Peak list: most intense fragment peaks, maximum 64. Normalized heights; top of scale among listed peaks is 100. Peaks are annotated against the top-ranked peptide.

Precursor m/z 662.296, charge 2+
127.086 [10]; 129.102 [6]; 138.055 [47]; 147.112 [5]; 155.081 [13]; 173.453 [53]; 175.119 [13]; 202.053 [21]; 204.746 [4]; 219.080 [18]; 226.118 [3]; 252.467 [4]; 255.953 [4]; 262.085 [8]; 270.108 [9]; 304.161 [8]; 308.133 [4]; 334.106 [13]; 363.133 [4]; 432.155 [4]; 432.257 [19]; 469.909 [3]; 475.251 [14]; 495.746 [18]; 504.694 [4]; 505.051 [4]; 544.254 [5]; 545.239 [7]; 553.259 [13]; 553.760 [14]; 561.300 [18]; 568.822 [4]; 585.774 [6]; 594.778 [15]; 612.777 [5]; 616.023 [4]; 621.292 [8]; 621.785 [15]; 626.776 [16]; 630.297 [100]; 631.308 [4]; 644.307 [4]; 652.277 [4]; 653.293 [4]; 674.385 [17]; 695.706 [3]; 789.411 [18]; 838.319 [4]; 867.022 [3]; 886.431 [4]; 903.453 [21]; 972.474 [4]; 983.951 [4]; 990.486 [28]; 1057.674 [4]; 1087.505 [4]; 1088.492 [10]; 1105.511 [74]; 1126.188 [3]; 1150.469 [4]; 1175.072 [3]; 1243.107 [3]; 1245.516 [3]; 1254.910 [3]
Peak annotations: 175.119 is y1+ | 304.161 is y2+ | 432.257 is y3+ | 561.300 is y4+ | 674.385 is y5+ | 789.411 is y6+ | 903.453 is y7+ | 990.486 is y8+ | 495.746 is y8++ | 1105.511 is y9+ | 553.259 is y9++ | 626.776 is y10++ | 219.080 is b2+ | 334.106 is b3+ | 886.431 is y7-NH3+ | 972.474 is y8-H2O+ | 1087.505 is y9-H2O+ | 1088.492 is y9-NH3+ | 544.254 is y9-H2O++ | 594.778 is y10-CH4SO++ | 155.081 is b2-CH4SO+ | 270.108 is b3-CH4SO+ | 630.297 is parent-CH4SO++ | 653.293 is parent-H2O++ | 553.760 is y9++ M+1
Match: AM[Oxidation]DSNDLEKER (confidence 99%)
Modifications: oxidation on M2 | Elemental formula: C51H86N16O23S | Calculated monoisotopic mass: 1322.5772 Da | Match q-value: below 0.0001 | Species: Sulfurospirillum multivorans | Stretches of unproven order: none

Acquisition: Species in the dataset: Sulfurospirillum multivorans and Sulfurospirillum cavolei NBRC 109482. Experimental condition: material: cells; extract: crude extract, short SDS gel cleanup. Proteins were proteolysed with trypsin. Acquisition details: instrument Orbitrap Fusion, fragmentation HCD.